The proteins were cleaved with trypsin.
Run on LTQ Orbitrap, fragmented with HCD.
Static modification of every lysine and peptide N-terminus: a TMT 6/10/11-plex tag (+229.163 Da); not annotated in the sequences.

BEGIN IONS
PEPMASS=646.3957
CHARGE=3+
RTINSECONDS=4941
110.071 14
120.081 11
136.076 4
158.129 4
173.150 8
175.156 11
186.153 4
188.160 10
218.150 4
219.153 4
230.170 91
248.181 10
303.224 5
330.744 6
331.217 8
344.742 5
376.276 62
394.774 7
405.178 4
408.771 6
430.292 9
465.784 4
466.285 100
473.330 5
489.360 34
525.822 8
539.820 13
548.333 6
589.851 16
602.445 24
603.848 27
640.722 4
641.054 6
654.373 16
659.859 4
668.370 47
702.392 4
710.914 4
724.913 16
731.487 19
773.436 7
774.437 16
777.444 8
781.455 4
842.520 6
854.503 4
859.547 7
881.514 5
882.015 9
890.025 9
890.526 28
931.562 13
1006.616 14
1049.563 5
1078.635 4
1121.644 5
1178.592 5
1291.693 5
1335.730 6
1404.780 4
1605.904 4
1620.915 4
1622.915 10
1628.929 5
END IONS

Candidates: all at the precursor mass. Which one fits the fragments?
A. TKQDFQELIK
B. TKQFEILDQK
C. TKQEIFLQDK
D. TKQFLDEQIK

It is A, TKQDFQELIK.

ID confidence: near certain
Fragment matches: 466.29 -> b4++, 230.17 -> whole tag, 376.28 -> y1+, 668.37 -> b7++, 489.36 -> y2+, 603.85 -> b6++, 602.45 -> y3+, 731.49 -> y4+, 724.91 -> b8++, 1006.62 -> y6+, 539.82 -> b5++, 931.56 -> b4+, 120.08 -> Imm-F, 331.22 -> b1+, 859.55 -> y5+, 1335.73 -> b7+, 408.77 -> b3++, 641.05 -> precursor-NH3+++ iso1, 842.52 -> y5-NH3+, 344.74 -> b2++, 303.22 -> a1+, 1121.64 -> y7+, 640.72 -> precursor-NH3+++, 781.46 -> b9++, 659.86 -> b7-NH3++, 405.18 -> FQE internal, 1078.64 -> b5+